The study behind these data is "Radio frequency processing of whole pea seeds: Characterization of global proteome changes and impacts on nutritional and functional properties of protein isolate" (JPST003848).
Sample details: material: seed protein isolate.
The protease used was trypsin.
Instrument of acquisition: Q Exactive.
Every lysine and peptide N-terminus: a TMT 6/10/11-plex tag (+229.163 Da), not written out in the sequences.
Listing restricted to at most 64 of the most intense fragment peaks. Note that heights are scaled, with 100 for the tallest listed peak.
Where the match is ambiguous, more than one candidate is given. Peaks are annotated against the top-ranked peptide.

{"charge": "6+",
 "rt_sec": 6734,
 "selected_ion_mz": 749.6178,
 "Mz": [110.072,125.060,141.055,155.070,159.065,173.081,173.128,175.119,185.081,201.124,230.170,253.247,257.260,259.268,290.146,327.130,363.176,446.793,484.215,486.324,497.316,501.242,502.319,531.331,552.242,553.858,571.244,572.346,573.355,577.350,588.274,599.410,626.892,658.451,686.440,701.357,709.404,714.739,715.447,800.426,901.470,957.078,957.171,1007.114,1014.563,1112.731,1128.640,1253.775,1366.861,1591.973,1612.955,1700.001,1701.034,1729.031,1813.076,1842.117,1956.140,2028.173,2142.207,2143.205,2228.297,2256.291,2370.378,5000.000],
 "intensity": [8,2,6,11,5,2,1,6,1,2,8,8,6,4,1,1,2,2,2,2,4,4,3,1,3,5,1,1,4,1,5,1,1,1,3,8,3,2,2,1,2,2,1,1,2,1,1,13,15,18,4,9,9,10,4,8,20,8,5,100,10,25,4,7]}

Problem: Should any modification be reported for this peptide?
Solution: Negative.

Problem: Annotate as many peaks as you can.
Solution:
| m/z | ion |
|---|---|
| 175.119 | y1 |
| 290.146 | y2 |
| 501.242 | y4 |
| 588.274 | y5 |
| 701.357 | y6 |
| 800.426 | y7 |
| 901.470 | y8 |
| 1014.563 | y9 |
| 1612.955 | y13 |
| 1700.001 | y14 |
| 1813.076 | y15 |
| 446.793 | b4^2+ |
| 497.316 | b5^2+ |
| 553.858 | b6^2+ |
| 1253.775 | b7 |
| 1366.861 | b8 |
| 1591.973 | b10 |
| 531.331 | b10^3+ |
| 1729.031 | b11 |
| 1842.117 | b12 |
| 2028.173 | b14 |
| 2143.205 | b15 |
| 2256.291 | b16 |
| 1128.640 | b16^2+ |
| 484.215 | y4-NH3 |
| 571.244 | y5-NH3 |
| 1701.034 | a11 |
| 2228.297 | a16 |
| 173.128 | internal LS-CO |
| 201.124 | internal LS |
| 327.130 | internal PND |
| 363.176 | internal PQH |
| 486.324 | internal GKA |
| 502.319 | internal SGK |
| 573.355 | internal SGKA |
| 599.410 | internal GKAI |
| 709.404 | internal PHTIFL |
| 110.072 | Imm-H |
| 230.170 | tag ion |

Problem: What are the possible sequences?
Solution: AKPHTIFLPQHIDADLILVVLSGKAILTVLSPNDR 0.99

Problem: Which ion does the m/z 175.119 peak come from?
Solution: Peak m/z 175.119 -> y1: the last residue (R), charge 1+.